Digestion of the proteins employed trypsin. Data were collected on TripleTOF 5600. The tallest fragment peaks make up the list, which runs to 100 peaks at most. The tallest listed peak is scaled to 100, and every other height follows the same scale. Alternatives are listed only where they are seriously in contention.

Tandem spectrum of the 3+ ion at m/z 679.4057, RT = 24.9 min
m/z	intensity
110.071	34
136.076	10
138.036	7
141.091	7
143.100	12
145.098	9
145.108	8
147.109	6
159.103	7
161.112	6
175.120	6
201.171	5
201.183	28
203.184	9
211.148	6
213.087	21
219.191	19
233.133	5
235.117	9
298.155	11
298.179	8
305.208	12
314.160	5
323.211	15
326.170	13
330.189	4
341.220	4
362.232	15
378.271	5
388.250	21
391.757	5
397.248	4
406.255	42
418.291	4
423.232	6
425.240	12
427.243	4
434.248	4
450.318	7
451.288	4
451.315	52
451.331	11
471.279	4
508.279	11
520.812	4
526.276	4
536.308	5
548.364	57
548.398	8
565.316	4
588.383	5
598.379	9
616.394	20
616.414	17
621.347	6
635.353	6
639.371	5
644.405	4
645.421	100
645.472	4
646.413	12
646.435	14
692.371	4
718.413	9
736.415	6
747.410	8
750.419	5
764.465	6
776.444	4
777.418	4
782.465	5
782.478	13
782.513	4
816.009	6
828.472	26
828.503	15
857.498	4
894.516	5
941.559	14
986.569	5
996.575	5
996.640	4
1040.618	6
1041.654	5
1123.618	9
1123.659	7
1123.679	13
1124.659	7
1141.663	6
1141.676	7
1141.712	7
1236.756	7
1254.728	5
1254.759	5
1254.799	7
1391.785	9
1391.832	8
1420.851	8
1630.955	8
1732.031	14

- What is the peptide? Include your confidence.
  [iTRAQ8plex]-TPLPDIVTIHPPK[iTRAQ8plex]
Est. probability: 0.99

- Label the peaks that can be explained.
  451.315 → y1
548.364 → y2
645.421 → y3
323.211 → y3++
782.478 → y4
1420.851 → y10
1630.955 → y12
816.009 → y12++
406.255 → b1
616.394 → b3
828.472 → b5
941.559 → b6
1040.618 → b7
1141.676 → b8
1254.759 → b9
1391.832 → b10
764.465 → y4-H2O
598.379 → b3-H2O
1123.659 → b8-H2O
1236.756 → b9-H2O
378.271 → a1
213.087 → int. PD
235.117 → int. HP
326.170 → int. LPD
425.240 → int. PDIV
536.308 → int. PLPDI
639.371 → int. PDIVTI
110.071 → imm. H
1124.659 → b8-H2O iso1

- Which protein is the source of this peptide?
  40S ribosomal protein S3 (Ahy_A01g001693, A0A0A6ZDX8), residues 203 to 215 (shared; other genes: 2).

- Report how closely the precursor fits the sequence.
  The expected m/z is 679.4170, making the error -16.6 ppm.